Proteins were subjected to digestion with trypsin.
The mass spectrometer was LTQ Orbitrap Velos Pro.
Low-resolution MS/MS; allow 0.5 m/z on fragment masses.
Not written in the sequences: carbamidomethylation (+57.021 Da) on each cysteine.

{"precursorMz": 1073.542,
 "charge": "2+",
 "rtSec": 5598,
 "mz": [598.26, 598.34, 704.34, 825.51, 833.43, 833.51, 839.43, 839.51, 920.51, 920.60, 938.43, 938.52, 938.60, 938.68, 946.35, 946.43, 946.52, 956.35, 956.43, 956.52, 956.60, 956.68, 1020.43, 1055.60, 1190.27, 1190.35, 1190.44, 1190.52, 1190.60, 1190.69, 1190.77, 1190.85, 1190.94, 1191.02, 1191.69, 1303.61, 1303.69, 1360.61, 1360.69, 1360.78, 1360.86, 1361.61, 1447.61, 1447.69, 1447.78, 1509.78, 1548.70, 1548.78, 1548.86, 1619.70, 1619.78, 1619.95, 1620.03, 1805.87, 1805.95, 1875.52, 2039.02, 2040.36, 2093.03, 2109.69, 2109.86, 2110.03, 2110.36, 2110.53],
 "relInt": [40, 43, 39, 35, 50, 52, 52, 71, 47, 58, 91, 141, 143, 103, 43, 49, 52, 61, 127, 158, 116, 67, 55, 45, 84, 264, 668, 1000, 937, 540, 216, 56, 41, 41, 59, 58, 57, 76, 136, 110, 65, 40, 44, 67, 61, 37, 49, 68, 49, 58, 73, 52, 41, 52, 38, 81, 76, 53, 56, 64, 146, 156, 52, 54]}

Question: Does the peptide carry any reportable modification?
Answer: No modifications to list.

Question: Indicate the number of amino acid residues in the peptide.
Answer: Number of residues: 20.

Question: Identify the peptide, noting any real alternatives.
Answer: QIVSVATSGIPFLENDDANR
ID confidence: secure
Also possible: none

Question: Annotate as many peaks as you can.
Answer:
b6	598.34
y6	704.34
b9-H2O	825.51
y7	833.51
b10-H2O	938.60
y8	946.52
b10	956.52
y10	1190.52
y11	1303.61
y12	1360.69
y13	1447.69
y14	1548.78
y15	1619.78
y17	1805.87

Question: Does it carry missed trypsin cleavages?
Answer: It has none.